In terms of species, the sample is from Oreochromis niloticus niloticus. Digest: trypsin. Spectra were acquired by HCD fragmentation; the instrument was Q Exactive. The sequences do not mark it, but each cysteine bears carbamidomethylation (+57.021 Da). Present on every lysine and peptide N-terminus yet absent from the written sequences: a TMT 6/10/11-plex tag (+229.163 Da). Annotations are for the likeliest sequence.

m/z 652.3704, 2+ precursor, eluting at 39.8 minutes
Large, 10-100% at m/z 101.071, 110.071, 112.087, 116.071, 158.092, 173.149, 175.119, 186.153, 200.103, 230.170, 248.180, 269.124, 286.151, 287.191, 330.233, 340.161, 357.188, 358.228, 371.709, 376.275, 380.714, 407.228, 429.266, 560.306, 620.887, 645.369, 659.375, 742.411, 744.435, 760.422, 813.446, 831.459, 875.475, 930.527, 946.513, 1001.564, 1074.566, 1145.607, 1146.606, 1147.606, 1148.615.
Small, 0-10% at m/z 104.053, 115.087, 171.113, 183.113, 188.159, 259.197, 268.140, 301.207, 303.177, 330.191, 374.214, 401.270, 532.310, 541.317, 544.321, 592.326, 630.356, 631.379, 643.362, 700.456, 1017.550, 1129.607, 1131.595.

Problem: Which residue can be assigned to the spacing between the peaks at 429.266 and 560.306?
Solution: The two peaks differ by 131.040; this matches methionine (M), residue mass 131.040.

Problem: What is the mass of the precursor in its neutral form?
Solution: 1302.726 Da, where the mass equals 2 times (m/z − 1.00728).

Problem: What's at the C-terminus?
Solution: R, arginine.

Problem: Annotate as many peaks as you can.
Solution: Imm-Q 101.071 | Imm-M 104.053 | Imm-R-NH3 112.087 | y(1)-NH3+ 158.092 | int(AV) 171.113 | y(1)+ 175.119 | int(AQ) 200.103 | tag ion 230.170 | a(1)+ 259.197 | y(2)-NH3+ 286.151 | b(1)+ 287.191 | y(2)+ 303.177 | a(2)+ 330.233 | y(3)-NH3+ 357.188 | b(2)+ 358.228 | y(3)+ 374.214 | a(3)+ 401.270 | b(3)+ 429.266 | a(4)+ 532.310 | y(5)+ 544.321 | b(4)+ 560.306 | a(5)+ 631.379 | precursor-H2O++ 643.362 | y(6)+ 645.369 | b(5)+ 659.375 | b(6)-H2O+ 742.411 | y(7)+ 744.435 | b(6)+ 760.422 | b(7)-H2O+ 813.446 | b(7)+ 831.459 | y(8)+ 875.475 | b(8)+ 930.527 | y(9)+ 946.513 | b(9)+ 1001.564 | y(10)+ 1017.550

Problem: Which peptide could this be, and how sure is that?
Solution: GAAMVTAVAQR (confidence 99%)